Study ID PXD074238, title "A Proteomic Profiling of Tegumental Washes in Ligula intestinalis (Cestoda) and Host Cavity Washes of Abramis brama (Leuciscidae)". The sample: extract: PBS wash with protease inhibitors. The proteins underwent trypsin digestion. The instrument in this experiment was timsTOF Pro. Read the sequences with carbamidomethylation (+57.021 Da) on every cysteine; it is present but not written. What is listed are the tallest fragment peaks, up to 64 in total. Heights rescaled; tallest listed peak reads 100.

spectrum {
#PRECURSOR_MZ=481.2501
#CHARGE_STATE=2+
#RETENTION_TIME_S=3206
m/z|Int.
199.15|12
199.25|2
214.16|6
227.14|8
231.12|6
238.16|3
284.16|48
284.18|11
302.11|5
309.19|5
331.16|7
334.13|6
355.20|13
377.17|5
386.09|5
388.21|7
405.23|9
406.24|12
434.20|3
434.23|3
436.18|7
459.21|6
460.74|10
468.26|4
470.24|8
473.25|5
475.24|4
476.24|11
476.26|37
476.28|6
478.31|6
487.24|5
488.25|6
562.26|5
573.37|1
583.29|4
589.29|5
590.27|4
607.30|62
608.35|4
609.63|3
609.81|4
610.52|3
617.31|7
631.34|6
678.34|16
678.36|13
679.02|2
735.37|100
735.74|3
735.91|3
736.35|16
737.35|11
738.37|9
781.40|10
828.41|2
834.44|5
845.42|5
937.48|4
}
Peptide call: (+27.99)-VVGAMAMVR, 90%
Calculated monoisotopic mass: 960.4885 Da | Precursor error: -3.0 ppm | Matched intensity: 55% | Cleavages seen: 6 of 8 | Neutral mass: 960.486 Da | Residues the ladder does not order: M7-R9
Fragment assignments:
735.37  y7
607.30  y5
284.16  b3
476.26  y4
678.34  y6
355.20  b4
405.23  y3
227.14  b2
331.16  y6-NH3 2+
388.21  y3-NH3
231.12  int MV
334.13  int MAM
834.44  y8
590.27  y5-NH3